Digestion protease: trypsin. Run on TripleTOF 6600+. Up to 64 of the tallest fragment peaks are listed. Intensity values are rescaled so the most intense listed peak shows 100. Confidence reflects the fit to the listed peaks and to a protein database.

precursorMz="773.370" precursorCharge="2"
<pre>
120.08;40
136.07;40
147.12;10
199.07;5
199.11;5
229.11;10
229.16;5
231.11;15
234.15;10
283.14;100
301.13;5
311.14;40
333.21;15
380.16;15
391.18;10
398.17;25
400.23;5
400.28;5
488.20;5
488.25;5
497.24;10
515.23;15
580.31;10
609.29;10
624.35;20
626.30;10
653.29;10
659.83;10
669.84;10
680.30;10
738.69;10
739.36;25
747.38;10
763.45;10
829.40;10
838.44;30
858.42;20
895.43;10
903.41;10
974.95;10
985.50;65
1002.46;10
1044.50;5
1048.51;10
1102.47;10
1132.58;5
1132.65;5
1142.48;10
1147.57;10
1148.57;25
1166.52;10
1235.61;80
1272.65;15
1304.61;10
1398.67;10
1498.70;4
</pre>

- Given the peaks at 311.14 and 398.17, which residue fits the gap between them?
  The observed gap, 87.03, agrees with the residue mass of serine (S), 87.03.

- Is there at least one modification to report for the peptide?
  Nope.

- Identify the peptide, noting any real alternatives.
  FYSYFVDYQVSK, 99%

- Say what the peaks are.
  283.14 a2
1235.61 y10
985.50 y8
120.08 immonium F
136.07 immonium Y
311.14 b2
838.44 y7
398.17 b3
739.36 y6
1148.57 y9
624.35 y5
333.21 y3
380.16 b3-H2O
147.12 y1
234.15 y2
609.29 y10-H2O²⁺
1398.67 y11

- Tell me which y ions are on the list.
  y1, y2, y3, y5, y6, y7, y8, y9, y10 and y11.